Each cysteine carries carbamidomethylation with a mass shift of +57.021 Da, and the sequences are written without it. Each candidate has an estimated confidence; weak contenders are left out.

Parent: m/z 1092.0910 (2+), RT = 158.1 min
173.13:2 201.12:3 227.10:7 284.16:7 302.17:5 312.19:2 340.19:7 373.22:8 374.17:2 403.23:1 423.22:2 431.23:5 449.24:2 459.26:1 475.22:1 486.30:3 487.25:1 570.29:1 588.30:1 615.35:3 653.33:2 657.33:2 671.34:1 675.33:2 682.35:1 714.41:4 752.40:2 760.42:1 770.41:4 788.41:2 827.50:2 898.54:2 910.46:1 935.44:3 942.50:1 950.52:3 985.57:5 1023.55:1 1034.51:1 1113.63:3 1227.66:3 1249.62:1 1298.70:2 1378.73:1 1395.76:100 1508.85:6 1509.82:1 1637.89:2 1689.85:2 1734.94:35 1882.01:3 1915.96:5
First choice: TVTFPEIPANQSAIVEIPTR
Match confidence: 0.99
Mods: none | Formula: C98H159N25O31 | Theoretical neutral mass: 2182.1634 Da | Precursor mass error: +1.9 ppm | Matched intensity: 88% | Cleavages seen: 16 of 19 | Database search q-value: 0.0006 | Termini: one end was not made by the enzyme | Order not shown by the fragments: T1-V2, P18-R20
Interpreted peaks:
173.13: a2
201.12: b2
227.10: int(PE)
284.16: b3-H2O
302.17: b3
312.19: int(IPT)
340.19: int(PEI)
373.22: y3
374.17: int(FPE)
431.23: b4-H2O
449.24: b4
475.22: int(TFPE)
486.30: y4
487.25: int(FPEI)
615.35: y5
657.33: b6-H2O
675.33: b6
714.41: y6
760.42: a7
770.41: b7-H2O
788.41: b7
827.50: y7
898.54: y8
985.57: y9
1113.63: y10
1227.66: y11
1298.70: y12
1378.73: y13-NH3
1395.76: y13
1508.85: y14
1637.89: y15
1734.94: y16
1882.01: y17

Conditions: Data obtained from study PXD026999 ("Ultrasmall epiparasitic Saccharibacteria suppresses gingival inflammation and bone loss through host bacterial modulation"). The sample was sourced from Schaalia odontolytica. Experimental condition: material: cell wall; medium: brain heart infusion (BHI) broth; time: 24 h growth; extract: mutanolysin-released cell wall proteins. Protein digestion was performed with trypsin. Source instrument: Orbitrap Fusion.